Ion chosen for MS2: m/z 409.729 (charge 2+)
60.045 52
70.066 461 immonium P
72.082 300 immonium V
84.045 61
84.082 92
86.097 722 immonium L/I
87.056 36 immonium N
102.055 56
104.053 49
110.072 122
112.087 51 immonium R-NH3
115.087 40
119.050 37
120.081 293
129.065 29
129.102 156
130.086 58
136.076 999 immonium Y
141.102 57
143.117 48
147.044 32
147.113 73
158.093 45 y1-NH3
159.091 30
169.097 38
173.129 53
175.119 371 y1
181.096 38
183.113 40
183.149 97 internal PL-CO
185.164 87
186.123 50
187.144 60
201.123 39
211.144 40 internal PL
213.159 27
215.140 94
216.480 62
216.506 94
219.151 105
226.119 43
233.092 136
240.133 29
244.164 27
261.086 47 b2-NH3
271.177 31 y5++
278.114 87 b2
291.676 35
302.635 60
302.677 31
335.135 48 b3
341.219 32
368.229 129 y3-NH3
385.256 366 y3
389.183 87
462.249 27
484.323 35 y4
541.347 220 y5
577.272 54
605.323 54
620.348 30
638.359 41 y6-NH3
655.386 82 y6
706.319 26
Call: YNGVPLR [99%]
PTMs: none | Chemical formula: C37H59N11O10 | Backbone bonds with an ion: 5 of 6 | Source protein: Large ribosomal subunit protein eL6 (EmuJ_000446300, A0A068XXS3) | Species: Echinococcus multilocularis

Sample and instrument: Sample species: Echinococcus multilocularis. Sample conditions: material: metacestode vesicle tissue; method: nanoLC C18, Q Exactive, data-dependent label-free. Digest: trypsin. These are HCD spectra.